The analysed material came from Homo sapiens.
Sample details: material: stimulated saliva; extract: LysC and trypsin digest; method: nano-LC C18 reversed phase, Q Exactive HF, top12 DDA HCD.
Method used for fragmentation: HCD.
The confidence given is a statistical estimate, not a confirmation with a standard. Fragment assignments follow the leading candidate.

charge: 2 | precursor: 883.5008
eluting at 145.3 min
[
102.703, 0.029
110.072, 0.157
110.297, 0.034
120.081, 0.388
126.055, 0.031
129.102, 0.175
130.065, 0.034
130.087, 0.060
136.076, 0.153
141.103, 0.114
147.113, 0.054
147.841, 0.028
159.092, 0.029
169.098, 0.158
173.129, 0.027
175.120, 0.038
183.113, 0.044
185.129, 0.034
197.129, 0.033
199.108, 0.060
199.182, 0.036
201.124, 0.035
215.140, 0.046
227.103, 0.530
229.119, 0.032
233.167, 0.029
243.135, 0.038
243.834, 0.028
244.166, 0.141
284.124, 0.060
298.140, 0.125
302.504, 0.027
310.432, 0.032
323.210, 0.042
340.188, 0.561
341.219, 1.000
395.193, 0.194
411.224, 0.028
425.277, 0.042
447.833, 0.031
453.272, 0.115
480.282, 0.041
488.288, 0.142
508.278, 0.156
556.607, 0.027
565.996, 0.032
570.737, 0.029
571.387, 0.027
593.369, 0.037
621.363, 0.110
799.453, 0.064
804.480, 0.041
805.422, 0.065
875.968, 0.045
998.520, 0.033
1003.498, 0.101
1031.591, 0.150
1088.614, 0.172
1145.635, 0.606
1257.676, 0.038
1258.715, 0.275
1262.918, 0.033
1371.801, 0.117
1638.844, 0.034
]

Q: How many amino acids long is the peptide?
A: 17 residues long.

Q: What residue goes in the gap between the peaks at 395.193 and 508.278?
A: Spacing 113.085 -> leucine or isoleucine (L/I), residue mass 113.084.

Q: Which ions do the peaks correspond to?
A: 147.113 [y1], 244.166 [y2], 341.219 [y3], 488.288 [y4], 1031.591 [y9], 1088.614 [y10], 1145.635 [y11], 1258.715 [y12], 1371.801 [y13], 799.453 [y15²⁺], 169.098 [b2], 395.193 [b4], 508.278 [b5], 621.363 [b6], 129.102 [y1-H2O], 130.087 [y1-NH3], 323.210 [y3-H2O], 141.103 [a2], 480.282 [a5], 593.369 [a6], 199.108 [PE-CO internal], 215.140 [EL-CO internal], 227.103 [PE internal], 243.135 [EL internal], 298.140 [APE internal], 340.188 [PEL internal], 411.224 [APEL internal], 453.272 [PELL internal], 120.081 [immonium F]

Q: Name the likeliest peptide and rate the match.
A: PAPELLGGPSVFLFPPK
P(correct): 0.99